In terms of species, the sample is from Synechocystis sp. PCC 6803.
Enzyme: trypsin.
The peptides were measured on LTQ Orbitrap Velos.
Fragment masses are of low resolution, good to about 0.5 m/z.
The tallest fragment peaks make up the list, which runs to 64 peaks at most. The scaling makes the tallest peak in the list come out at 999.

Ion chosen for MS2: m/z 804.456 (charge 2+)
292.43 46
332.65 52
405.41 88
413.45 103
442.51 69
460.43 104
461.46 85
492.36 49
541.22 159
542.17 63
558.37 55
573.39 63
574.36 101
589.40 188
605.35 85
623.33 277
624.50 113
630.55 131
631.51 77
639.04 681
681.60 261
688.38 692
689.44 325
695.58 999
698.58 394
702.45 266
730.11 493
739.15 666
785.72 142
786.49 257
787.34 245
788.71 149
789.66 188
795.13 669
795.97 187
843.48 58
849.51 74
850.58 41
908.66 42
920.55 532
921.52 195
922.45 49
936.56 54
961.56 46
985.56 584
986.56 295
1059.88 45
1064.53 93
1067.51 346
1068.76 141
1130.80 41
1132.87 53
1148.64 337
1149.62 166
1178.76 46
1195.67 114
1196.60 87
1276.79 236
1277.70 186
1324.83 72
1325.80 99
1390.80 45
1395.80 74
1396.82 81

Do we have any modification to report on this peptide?
Negative.

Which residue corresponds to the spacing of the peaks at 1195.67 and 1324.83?
gap=129.16; residue=glutamate (E); residue mass=129.04

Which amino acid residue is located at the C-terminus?
Leucine or isoleucine, L/I.

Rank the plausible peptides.
1. VLAEKFPSLYQLSL, 0.99

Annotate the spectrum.
y4 = 460.43, b5 = 541.22, b5 13C = 542.17, y10-H2O++ = 589.40, y5-H2O = 605.35, y5 = 623.33, y5 13C = 624.50, b11++ = 639.04, b6 = 688.38, b6 13C = 689.44, b12++ = 695.58, y12++ = 698.58, b13++ = 739.15, precursor-H2O++ = 795.13, y8 = 920.55, y8 13C = 921.52, b9 = 985.56, b9 13C = 986.56, y9 = 1067.51, b10 = 1148.64, b10 13C = 1149.62, y10-NH3 = 1178.76, y10 = 1195.67, y10 13C = 1196.60, b11 = 1276.79, b11 13C = 1277.70, y11 = 1324.83, y12 = 1395.80